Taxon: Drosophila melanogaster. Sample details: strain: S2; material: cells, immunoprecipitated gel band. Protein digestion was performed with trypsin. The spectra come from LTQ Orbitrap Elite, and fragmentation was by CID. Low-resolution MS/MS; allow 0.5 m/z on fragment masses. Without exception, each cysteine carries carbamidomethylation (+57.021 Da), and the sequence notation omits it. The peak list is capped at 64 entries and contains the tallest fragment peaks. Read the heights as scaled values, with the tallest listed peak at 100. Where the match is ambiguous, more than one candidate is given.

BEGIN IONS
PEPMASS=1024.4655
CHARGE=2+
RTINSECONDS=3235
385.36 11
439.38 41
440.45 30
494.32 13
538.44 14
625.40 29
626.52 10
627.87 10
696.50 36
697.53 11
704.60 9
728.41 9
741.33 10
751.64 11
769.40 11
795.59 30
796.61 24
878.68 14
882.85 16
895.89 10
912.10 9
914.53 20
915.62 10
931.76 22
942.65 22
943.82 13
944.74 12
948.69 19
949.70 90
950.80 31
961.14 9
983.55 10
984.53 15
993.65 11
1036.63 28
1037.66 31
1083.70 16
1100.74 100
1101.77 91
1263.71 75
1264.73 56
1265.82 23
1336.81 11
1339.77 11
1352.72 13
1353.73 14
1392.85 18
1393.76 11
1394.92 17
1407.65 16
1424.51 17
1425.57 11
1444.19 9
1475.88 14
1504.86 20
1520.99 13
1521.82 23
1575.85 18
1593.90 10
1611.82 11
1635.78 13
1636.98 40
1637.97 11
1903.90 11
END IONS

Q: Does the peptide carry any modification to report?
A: Yes. To report: oxidation on M11.

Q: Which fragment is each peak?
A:
439.38	y3 +YEK
538.44	y4 +V
625.40	y5 +S
696.50	y6 +A
795.59	y7 +V
942.65	y8 +M[Oxidation]
1100.74	y10 +SA
1263.71	y11 +Y
1392.85	y12 +E
1520.99	y13 +Q
1635.78	y14 +D
948.69	b8
1352.72	b12
385.36	a4
626.52	y5 M+1
697.53	y6 M+1
943.82	y8 M+1
1264.73	y11 M+1
1353.73	b12 M+1
1393.76	y12 M+1

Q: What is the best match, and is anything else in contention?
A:
1) ANNLDQEYSAM[Oxidation]VASVYEK	99%

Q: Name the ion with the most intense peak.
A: m/z 1100.74: y10, the last 10 residues (SAMVASVYEK), charge 1+.

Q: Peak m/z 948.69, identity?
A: m/z 948.69 = b8; the first 8 residues (ANNLDQEY), charge 1+.

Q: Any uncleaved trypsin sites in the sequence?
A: None were missed.